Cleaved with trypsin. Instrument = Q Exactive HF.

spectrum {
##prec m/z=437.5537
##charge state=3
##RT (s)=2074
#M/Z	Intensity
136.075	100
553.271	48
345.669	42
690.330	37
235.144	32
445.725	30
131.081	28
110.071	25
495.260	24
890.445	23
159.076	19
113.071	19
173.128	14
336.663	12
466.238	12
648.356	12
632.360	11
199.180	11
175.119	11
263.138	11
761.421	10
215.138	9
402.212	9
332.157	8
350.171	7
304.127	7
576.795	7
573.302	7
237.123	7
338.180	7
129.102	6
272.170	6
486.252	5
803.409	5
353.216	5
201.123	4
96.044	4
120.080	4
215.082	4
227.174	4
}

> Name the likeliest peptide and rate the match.
GTYVSIHSSGFR
Confidence: confident

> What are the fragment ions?
  110.07 immonium H
  120.08 immonium F
  131.08 a2
  136.08 immonium Y
  159.08 b2
  173.13 internal-SI-CO
  175.12 y1
  201.12 internal-SI
  235.14 internal-YV-CO
  263.14 internal-YV
  304.13 b3-H2O
  332.16 internal-YVS-H2O
  336.66 y6-H2O^2
  338.18 internal-SIH
  345.67 y6^2
  350.17 internal-YVS
  402.21 y7^2
  445.73 y8^2
  466.24 y4
  486.25 y9-H2O^2
  495.26 y9^2
  553.27 y5
  576.80 y10^2
  690.33 y6
  803.41 y7
  890.45 y8